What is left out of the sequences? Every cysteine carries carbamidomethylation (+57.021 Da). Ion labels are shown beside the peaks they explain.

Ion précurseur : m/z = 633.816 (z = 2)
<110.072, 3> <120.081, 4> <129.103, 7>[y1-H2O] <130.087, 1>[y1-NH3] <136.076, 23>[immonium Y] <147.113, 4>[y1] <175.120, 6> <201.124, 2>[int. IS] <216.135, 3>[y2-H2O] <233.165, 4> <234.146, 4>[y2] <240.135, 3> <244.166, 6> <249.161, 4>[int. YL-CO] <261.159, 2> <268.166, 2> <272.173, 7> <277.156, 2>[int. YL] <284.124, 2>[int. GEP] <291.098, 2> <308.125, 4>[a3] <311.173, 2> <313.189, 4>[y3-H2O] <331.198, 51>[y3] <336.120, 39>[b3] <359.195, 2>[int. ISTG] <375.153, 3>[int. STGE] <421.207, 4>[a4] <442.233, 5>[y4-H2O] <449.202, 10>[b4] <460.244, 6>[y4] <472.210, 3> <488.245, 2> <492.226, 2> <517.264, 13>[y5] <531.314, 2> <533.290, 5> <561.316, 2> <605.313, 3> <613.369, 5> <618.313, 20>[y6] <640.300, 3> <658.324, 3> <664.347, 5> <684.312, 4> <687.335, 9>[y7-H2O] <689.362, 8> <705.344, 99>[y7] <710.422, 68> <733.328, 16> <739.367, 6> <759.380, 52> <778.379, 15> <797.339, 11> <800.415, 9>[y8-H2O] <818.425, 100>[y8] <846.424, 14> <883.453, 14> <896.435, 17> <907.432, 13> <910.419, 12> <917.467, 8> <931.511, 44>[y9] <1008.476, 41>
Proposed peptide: DGYLISTGEPSK [99%]
Mods: none; Molecular formula: C55H87N13O21; Calculated monoisotopic mass: 1265.6139 Da; Share of listed intensity explained: 56%; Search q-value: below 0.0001; Neutral mass: 1265.617 Da; Residues the ladder does not order: D1-Y3

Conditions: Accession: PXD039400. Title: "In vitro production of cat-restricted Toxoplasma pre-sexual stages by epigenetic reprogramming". The study's record names Homo sapiens and Toxoplasma gondii RH. Experimental condition: strain: RH AP2XII-1 mAID / AP2XI-2 mAID; material: infected human foreskin fibroblast cells; genotype: AP2XII-1 and AP2XI-2 conditional double knockdown (auxin-inducible degron); treatment: indole-3-acetic acid (AP2 depletion); time: 48 h; medium: DMEM with 10% fetal bovine serum. The proteins were cleaved with trypsin. The experiment used Q Exactive HF as its mass spectrometer.